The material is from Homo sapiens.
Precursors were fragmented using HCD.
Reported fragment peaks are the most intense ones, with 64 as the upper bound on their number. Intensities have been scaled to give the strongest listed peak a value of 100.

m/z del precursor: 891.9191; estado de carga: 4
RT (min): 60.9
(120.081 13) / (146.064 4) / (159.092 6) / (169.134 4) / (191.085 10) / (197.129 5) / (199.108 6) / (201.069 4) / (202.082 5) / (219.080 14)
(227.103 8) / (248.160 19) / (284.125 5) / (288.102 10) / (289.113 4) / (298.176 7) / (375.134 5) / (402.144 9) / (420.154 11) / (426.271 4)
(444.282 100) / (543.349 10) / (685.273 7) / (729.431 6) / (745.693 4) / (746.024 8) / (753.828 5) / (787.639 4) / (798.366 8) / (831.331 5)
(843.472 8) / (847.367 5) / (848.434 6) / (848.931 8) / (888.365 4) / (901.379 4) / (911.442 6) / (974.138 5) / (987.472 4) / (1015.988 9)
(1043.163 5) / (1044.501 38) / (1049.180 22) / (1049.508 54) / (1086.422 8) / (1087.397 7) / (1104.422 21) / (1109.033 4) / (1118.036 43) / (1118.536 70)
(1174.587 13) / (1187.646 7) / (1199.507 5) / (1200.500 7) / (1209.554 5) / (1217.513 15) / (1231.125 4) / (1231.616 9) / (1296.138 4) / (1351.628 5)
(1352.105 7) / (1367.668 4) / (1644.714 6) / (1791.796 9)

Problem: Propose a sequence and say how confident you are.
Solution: MSSNPEGGAGSELIFGGYDHSHFSGSLNWVPVTK
Est. probability: 0.99
Close rivals: none in contention

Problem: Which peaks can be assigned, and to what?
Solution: 248.160 is y2 | 444.282 is y4 | 543.349 is y5 | 729.431 is y6 | 843.472 is y7 | 1187.646 is y11 | 848.434 is y15^2 | 987.472 is y17^2 | 1015.988 is y18^2 | 1044.501 is y19^2 | 1118.036 is y20^2 | 745.693 is y20^3 | 1174.587 is y21^2 | 1231.125 is y22^2 | 1367.668 is y25^2 | 1049.180 is y30^3 | 219.080 is b2 | 420.154 is b4 | 831.331 is b9 | 1104.422 is b12 | 1217.513 is b13 | 426.271 is y4-H2O | 1109.033 is y20-H2O^2 | 201.069 is b2-H2O | 288.102 is b3-H2O | 402.144 is b4-H2O | 1086.422 is b12-H2O | 1087.397 is b12-NH3 | 1199.507 is b13-H2O | 191.085 is a2 | 169.134 is internal VP-CO | 197.129 is internal VP | 199.108 is internal PE-CO | 202.082 is internal SN | 227.103 is internal PE | 284.125 is internal PEG | 289.113 is internal SSN | 298.176 is internal PVT | 120.081 is F immonium | 159.092 is W immonium | 746.024 is y20^3 13C | 848.931 is y15^2 13C | 1049.508 is y30^3 13C | 1118.536 is y20^2 13C | 1200.500 is b13-H2O 13C | 1231.616 is y22^2 13C

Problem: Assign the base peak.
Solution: m/z: 444.282 | Ion: y4 | Description: the last 4 residues (PVTK), charge 1+

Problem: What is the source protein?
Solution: Cathepsin E (CTSE, P14091), residues 219 to 252.